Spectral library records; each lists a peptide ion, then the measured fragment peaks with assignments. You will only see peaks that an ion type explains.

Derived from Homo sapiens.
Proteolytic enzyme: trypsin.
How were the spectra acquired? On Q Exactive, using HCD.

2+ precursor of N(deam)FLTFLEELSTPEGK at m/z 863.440
120.08 100 F immonium
129.10 27 y1-H2O
130.09 9 y1-NH3
147.11 21 y1
171.11 10 int. TP-CO
173.13 13 int. LS-CO
183.11 9 int. LS-H2O
187.11 7 y2-NH3
187.14 7 int. LT-CO
197.13 16 int. LT-H2O
199.11 8 int. TP
201.12 21 int. LS
204.13 25 y2
215.14 16 int. LT
221.13 10 int. TF-CO
227.10 10 int. PE
233.17 8 int. FL-CO
235.11 64 a2
243.13 13 int. LE
249.12 8 int. TF
261.16 12 int. FL
263.10 62 b2
372.18 10 int. LEE
376.19 15 b3
412.22 9 y4-H2O
430.23 84 y4
459.22 27 b4-H2O
477.24 15 b4
531.28 23 y5
606.29 14 b5-H2O
618.31 27 y6
731.40 17 y7
860.44 20 y8
866.44 7 b7
971.48 8 y9-H2O
989.48 31 y9
1102.56 29 y10
1231.62 7 y11-H2O
1249.63 21 y11
1350.68 27 y12
Confidence: 0.99

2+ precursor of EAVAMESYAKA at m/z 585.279
136.08 100 Y immonium
173.09 77 a2
183.08 35 b2-H2O
201.09 97 b2
201.12 41 y2-NH3
218.15 19 y2
282.15 44 b3-H2O
300.16 20 b3
353.18 28 b4-H2O
452.25 29 y4
539.28 52 y5
668.32 56 y6
799.36 85 y7
870.40 81 y8
969.47 25 y9
Confidence: 0.99

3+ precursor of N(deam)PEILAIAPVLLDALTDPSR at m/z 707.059
157.13 11 int. LA-CO
169.10 9 int. AP
169.13 18 int. PV-CO
175.12 25 y1
185.13 17 int. LA
187.07 11 int. DA
197.13 26 int. PV
199.18 20 int. IL-CO
201.12 30 int. LD-CO
213.09 11 b2
215.14 10 int. LT
227.10 14 int. PE
227.18 13 int. IL
229.12 18 int. LD
243.14 9 int. EI
310.21 9 int. PVL
342.13 31 b3
342.18 8 y3-NH3
359.20 100 y3
455.21 18 b4
474.23 17 y4
538.32 8 int. PVLLD
568.30 19 b5
575.28 40 y5
639.33 55 b6
688.37 28 y6
752.42 31 b7
759.40 35 y7
823.46 50 b8
874.43 56 y8
987.51 29 y9
1019.57 11 b10
1100.59 15 y10
Confidence: 0.98

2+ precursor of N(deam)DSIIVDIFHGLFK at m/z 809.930
120.08 100 F immonium
129.10 34 y1-H2O
130.09 13 y1-NH3
147.11 20 y1
231.06 10 b2
300.08 15 b3-H2O
318.09 21 b3
413.16 13 b4-H2O
431.18 8 b4
601.34 8 y5
748.41 8 y6
861.49 7 y7
976.52 18 y8
1075.59 20 y9
1188.68 14 y10
Confidence: 0.98